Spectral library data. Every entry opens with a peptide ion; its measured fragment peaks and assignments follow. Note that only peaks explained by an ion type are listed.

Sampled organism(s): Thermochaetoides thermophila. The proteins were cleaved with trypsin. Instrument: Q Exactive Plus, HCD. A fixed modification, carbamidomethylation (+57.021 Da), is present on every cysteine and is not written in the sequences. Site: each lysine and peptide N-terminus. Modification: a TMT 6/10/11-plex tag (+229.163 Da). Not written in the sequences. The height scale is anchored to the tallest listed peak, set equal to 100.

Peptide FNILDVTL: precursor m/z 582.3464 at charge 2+
-----
120.080 : 1.70 (F immonium)
132.101 : 5.37 (y1)
183.112 : 1.31 (int(VT-H2O))
201.122 : 3.54 (int(VT))
215.138 : 4.04 (y2-H2O)
229.118 : 5.78 (int(LD))
230.169 : 6.27 (cleaved tag)
233.149 : 19.27 (y2)
298.139 : 1.68 (int(DVT-H2O))
316.149 : 2.01 (int(DVT))
377.238 : 2.26 (b1)
491.280 : 16.63 (b2)
576.369 : 8.11 (a3)
604.364 : 30.57 (b3)
655.396 : 1.80 (y6-H2O)
673.406 : 1.92 (y6)
689.448 : 1.40 (a4)
717.448 : 12.72 (b4)
814.467 : 2.18 (b5-H2O)
815.455 : 1.66 (b5-NH3)
832.475 : 100.00 (b5)
903.550 : 3.36 (a6)
931.544 : 10.73 (b6)
1014.577 : 2.59 (b7-H2O)
1032.584 : 1.28 (b7)
-----
How sure: 0.99

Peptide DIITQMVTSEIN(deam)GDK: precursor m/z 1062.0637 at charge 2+
-----
230.170 : 35.77 (cleaved tag)
345.196 : 40.04 (b1)
376.275 : 48.38 (y1)
430.285 : 14.04 (a2)
458.280 : 43.66 (b2)
491.301 : 5.36 (y2)
543.369 : 5.33 (a3)
548.323 : 100.00 (y3)
571.364 : 52.76 (b3)
644.416 : 3.57 (a4)
646.322 : 5.24 (y4-NH3)
654.402 : 4.61 (b4-H2O)
663.350 : 50.83 (y4)
672.412 : 25.55 (b4)
772.476 : 7.03 (a5)
776.434 : 19.81 (y5)
782.458 : 10.29 (b5-H2O)
800.469 : 39.28 (b5)
903.513 : 5.21 (a6)
905.474 : 5.70 (y6)
931.511 : 40.22 (b6)
974.492 : 2.52 (y7-H2O)
992.508 : 17.52 (y7)
1002.588 : 4.34 (a7)
1030.579 : 34.76 (b7)
1053.061 : 14.16 (prec-H2O^2)
1053.561 : 20.19 (prec-NH3^2)
1075.538 : 3.33 (y8-H2O)
1093.554 : 34.01 (y8)
1113.615 : 3.43 (b8-H2O)
1131.627 : 12.65 (b8)
1192.623 : 19.06 (y9)
1200.645 : 4.40 (b9-H2O)
1218.658 : 3.01 (b9)
1323.663 : 14.82 (y10)
1329.693 : 8.55 (b10-H2O)
1347.699 : 12.83 (b10)
1434.706 : 2.75 (y11-NH3)
1451.714 : 7.67 (y11)
1460.780 : 8.68 (b11)
1552.768 : 14.92 (y12)
1558.781 : 3.13 (b12-NH3)
1575.808 : 14.68 (b12)
1665.854 : 4.30 (y13)
1747.858 : 4.69 (b14)
-----
How sure: 0.99

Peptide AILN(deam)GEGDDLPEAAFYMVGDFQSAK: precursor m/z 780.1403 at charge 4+
-----
120.080 : 35.94 (F immonium)
136.075 : 8.09 (Y immonium)
199.107 : 9.96 (int(PE-CO))
227.102 : 30.91 (int(PE))
230.169 : 13.34 (cleaved tag)
272.123 : 8.67 (int(EAA))
276.133 : 7.73 (int(FQ))
288.082 : 6.26 (int(GDD))
298.138 : 42.55 (int(PEA))
301.206 : 6.70 (b1)
369.176 : 13.89 (int(PEAA))
376.274 : 40.89 (y1)
382.175 : 6.25 (int(AFY))
414.291 : 20.37 (b2)
419.192 : 8.05 (int(EAAF))
447.311 : 50.20 (y2)
516.245 : 8.76 (int(PEAAF))
527.375 : 42.55 (b3)
534.344 : 79.74 (y3)
642.401 : 24.82 (b4)
645.376 : 11.68 (y4-NH3)
662.402 : 28.76 (y4)
679.304 : 16.98 (int(PEAAFY))
699.423 : 24.72 (b5)
809.471 : 18.24 (y5)
828.461 : 27.00 (b6)
924.497 : 11.10 (y6)
963.505 : 6.85 (y7-H2O)
964.499 : 10.58 (y7-NH3)
981.517 : 49.19 (y7)
1000.508 : 10.77 (b8)
1080.588 : 22.55 (y8)
1115.539 : 100.00 (b9)
1211.625 : 15.04 (y9)
1228.623 : 77.10 (b10)
1374.692 : 9.08 (y10)
1521.770 : 6.06 (y11)
-----
How sure: 0.99

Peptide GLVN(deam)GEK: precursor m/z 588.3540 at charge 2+
-----
230.169 : 59.93 (cleaved tag)
287.191 : 10.42 (b1)
372.279 : 13.89 (a2)
376.275 : 24.59 (y1)
400.273 : 30.37 (b2)
471.347 : 11.41 (a3)
499.342 : 37.57 (b3)
505.318 : 17.90 (y2)
544.323 : 4.78 (y3-H2O)
562.338 : 100.00 (y3)
614.369 : 98.38 (b4)
659.356 : 4.71 (y4-H2O)
660.340 : 6.22 (y4-NH3)
671.392 : 15.22 (b5)
677.364 : 59.93 (y4)
772.437 : 5.96 (a6)
776.432 : 16.65 (y5)
800.433 : 5.82 (b6)
889.521 : 8.45 (y6)
-----
How sure: 0.99